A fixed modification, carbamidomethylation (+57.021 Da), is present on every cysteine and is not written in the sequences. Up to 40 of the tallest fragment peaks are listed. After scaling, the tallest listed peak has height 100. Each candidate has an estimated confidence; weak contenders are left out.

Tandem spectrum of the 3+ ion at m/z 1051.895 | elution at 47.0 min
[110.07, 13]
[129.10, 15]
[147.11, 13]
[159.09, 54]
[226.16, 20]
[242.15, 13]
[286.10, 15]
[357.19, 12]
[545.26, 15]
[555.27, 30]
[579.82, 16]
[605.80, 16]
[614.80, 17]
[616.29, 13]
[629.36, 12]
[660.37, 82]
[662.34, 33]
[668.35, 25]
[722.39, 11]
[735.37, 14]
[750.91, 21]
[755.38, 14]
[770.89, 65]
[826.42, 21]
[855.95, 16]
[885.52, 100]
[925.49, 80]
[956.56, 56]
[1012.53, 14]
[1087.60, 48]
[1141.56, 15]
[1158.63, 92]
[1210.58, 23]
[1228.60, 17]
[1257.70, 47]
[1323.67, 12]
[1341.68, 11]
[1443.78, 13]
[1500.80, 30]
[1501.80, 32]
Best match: [Carbamyl]-LFNHLSAVSESIQALGWVAMAPKPGPYVK
Chance of being right: 0.99
Other contenders: none found
Molecular formula: C146H225N37O39S | Calculated mass: 3152.6481 Da | Matched intensity: 96% | Neutral mass: 3152.663 Da | Order not shown by the fragments: L1-H4, P22-K23, P24-V28
Ions assigned:
110.07 → immonium H
129.10 → a1
147.11 → y1
159.09 → immonium W
226.16 → int(PK)
242.15 → int(IQ)
357.19 → int(LGW)
555.27 → b4
579.82 → y11(2+)
605.80 → b11-H2O(2+)
614.80 → b11(2+)
629.36 → y12(2+)
660.37 → y6
662.34 → b12-H2O(2+)
668.35 → b5
722.39 → y13(2+)
735.37 → b13(2+)
750.91 → y14(2+)
755.38 → b6
770.89 → b14(2+)
826.42 → b7
855.95 → b16(2+)
885.52 → y8
925.49 → b8
956.56 → y9
1012.53 → b9
1087.60 → y10
1141.56 → b10
1158.63 → y11
1210.58 → b11-H2O
1228.60 → b11
1257.70 → y12
1323.67 → b12-H2O
1341.68 → b12
1443.78 → y13
1500.80 → y14
1501.80 → y14 isotope

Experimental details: Derived from Homo sapiens. Sample details: clinical group: histologically normal; time: fetal; material: ovary; extract: basic reversed-phase peptide fractionation; method: basic reversed-phase fractionation, LTQ Orbitrap Velos; fraction: 04. Proteolysis: trypsin. The data were collected using HCD fragmentation.